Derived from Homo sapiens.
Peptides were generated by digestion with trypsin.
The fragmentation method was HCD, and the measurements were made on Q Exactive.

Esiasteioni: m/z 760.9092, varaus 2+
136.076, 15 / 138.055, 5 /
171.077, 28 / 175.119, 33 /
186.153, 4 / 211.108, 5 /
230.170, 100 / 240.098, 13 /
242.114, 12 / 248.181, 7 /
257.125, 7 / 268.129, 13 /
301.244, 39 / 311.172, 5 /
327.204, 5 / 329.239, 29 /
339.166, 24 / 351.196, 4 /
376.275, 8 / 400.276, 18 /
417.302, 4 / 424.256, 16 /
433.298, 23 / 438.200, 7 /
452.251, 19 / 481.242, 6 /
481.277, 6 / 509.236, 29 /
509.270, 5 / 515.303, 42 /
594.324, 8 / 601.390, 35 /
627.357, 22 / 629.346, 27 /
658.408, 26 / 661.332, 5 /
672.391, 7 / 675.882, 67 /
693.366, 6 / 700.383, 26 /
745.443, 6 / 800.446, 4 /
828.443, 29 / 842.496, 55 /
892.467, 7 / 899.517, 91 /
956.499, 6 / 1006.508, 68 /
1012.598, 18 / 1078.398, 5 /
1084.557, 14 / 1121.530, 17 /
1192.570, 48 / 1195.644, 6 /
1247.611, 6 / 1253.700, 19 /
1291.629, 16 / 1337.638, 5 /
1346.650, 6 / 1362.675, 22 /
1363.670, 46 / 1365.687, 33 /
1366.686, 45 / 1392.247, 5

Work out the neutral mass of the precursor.
The m/z less the proton mass (1.00728), all multiplied by 2, is 1519.804 Da.

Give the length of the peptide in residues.
Length: 11 residues.

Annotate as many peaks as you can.
whole tag (230.170); y8 (1006.508); y10 (1192.570); b3 (515.303); a1 (301.244); y1 (175.119); b1 (329.239); b6 (828.443); b4 (629.346); b5 (700.383); b2 (400.276); y9 (1121.530); imm. Y (136.076); b8 (1084.557); y7 (892.467); a5 (672.391); b7 (956.499); y5 (693.366); b9 (1247.611); a6 (800.446)

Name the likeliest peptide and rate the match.
[TMT6plex]-VADNAQQQYVR
Estimated probability: 90%
Could also be: n/a